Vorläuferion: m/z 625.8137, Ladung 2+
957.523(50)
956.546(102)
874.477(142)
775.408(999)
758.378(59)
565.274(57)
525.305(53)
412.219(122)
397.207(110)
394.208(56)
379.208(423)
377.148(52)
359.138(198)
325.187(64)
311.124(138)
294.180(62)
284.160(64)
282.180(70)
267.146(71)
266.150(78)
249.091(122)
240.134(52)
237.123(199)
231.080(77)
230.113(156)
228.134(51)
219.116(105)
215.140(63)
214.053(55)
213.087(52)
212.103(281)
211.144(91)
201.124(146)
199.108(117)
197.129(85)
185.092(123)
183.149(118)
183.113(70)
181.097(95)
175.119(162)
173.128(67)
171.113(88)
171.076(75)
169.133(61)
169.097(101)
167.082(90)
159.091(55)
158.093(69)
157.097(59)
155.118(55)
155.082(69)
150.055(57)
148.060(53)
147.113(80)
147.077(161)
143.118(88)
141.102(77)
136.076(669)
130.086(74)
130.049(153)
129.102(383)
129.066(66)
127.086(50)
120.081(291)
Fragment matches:
| m/z | ion |
|---|---|
| 175.119 | y(1) |
| 379.208 | y(3) |
| 565.274 | y(5) |
| 775.408 | y(7) |
| 874.477 | y(8) |
| 129.066 | b(2) |
| 230.113 | b(3) |
| 377.148 | b(4) |
| 158.093 | y(1)-17 |
| 758.378 | y(7)-17 |
| 212.103 | b(3)-18 |
| 359.138 | b(4)-18 |
| 412.219 | b(5)-64 |
| 282.180 | internal PLA |
| 397.207 | internal PLAD |
| 120.081 | immonium F |
Sequence: GATM(ox)VPLADFGR
ID confidence: 99%
Backbone bonds with an ion: 7 of 11
From protein: Aspergillopepsin, putaitve (AFUA_7G01200, Q4WAG2)
Precursor neutral mass: 1249.613 Da
Peptide ends: one end was not made by the enzyme

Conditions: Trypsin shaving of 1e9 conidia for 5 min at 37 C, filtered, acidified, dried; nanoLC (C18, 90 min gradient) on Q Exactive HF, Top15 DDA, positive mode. Experimental condition: material: conidial surface peptides (trypsin shaving); medium: potato dextrose agar. The peptides result from digestion with trypsin. Analysis was carried out on Q Exactive HF.